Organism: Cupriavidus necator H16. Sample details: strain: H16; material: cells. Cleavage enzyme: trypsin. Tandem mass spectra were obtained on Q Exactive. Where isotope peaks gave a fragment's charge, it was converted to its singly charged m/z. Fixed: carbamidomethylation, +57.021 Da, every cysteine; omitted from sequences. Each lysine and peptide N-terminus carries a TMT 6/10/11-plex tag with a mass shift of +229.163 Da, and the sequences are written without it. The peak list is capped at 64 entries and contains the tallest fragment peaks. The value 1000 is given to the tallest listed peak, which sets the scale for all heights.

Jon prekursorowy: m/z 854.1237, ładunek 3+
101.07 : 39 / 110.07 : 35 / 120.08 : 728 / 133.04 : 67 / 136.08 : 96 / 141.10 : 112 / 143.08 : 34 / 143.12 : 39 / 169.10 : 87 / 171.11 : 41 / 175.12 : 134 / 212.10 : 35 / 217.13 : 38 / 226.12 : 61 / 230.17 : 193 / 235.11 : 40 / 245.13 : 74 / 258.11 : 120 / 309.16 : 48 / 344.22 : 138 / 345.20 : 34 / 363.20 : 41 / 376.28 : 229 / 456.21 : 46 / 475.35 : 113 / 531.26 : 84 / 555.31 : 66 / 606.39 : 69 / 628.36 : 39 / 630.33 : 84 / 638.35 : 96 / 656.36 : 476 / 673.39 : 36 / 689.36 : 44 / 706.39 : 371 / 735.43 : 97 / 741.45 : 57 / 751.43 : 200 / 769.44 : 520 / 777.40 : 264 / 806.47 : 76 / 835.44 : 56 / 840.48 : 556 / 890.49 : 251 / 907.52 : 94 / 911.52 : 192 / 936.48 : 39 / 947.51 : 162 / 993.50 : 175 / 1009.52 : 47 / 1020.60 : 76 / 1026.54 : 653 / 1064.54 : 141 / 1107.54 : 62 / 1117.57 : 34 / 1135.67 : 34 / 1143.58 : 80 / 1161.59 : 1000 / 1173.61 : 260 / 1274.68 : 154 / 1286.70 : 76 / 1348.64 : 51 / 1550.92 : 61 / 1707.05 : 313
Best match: NPNTLAADFIIPAGTEPFVSTR [near certain]
Elemental formula: C113[13C]4H183N28[15N]O35
Calculated monoisotopic mass: 2559.3536 Da
Protein match: Sulfur oxidation protein (SoxY) (soxY, Q0K5U4)
Species: Cupriavidus necator
Precursor neutral mass: 2559.349 Da
Order taken from the database: P2-N3, P17-V19, S20-T21
Annotated peaks: 175.12 y1+, 363.20 y3+, 706.39 y6+, 835.44 y7+, 936.48 y8+, 993.50 y9+, 1064.54 y10+, 1161.59 y11+, 1274.68 y12+, 344.22 b1+, 555.31 b3+, 656.36 b4+, 769.44 b5+, 840.48 b6+, 911.52 b7+, 1026.54 b8+, 1173.61 b9+, 1286.70 b10+, 689.36 y6-NH3+, 1143.58 y11-H2O+, 638.35 b4-H2O+, 751.43 b5-H2O+, 1009.52 b8-NH3+, 628.36 a4+, 741.45 a5+, 141.10 PA-CO internal, 143.08 AA internal, 169.10 PA internal, 212.10 PN internal, 217.13 PF-CO internal, 226.12 PAG internal, 245.13 PF internal, 258.11 AAD internal, 456.21 PAGTE internal, 120.08 immonium F, 230.17 intact tag